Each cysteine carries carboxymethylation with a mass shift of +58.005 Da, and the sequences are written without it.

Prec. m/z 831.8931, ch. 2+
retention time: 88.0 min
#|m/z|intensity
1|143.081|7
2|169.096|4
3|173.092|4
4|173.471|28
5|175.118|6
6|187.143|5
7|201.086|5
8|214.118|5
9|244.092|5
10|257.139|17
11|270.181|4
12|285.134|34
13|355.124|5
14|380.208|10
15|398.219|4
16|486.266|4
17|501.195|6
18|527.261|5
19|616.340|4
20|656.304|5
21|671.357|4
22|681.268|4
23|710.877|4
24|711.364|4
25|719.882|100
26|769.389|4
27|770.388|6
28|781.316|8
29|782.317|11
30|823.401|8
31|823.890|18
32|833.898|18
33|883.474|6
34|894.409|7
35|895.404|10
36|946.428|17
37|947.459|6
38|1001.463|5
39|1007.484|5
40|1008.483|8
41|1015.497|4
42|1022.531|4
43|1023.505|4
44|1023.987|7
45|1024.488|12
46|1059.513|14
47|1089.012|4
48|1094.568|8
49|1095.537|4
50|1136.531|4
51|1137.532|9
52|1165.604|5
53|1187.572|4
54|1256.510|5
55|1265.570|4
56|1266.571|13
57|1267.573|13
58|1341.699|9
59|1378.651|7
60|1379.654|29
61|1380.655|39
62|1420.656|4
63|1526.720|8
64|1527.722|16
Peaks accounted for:
y1 +R	175.118
y6	781.316
y8 +LL	1007.484
y9 +E	1136.531
y10 +E	1265.570
y11 +L	1378.651
b2 +HF	285.134
b3 +L	398.219
b4 +E	527.261
b5 +E	656.304
b6 +L	769.389
b3-H2O	380.208
a2	257.139
Peptide call: HFLEELLTTQCDR
Confidence in the match: very high, 99%
Other possibilities: none
Mods: only the fixed ones
Molecular formula: C71H111N19O25S
Precursor mass error: -0.2 ppm
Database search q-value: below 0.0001
Residues the ladder does not order: H1-F2, T8-D12

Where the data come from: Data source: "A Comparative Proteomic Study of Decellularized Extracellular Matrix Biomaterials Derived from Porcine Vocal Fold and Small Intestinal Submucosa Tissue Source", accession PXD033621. The origin of the sample is Sus scrofa. Enzyme used for proteolysis: trypsin. Instrument used: Orbitrap Fusion.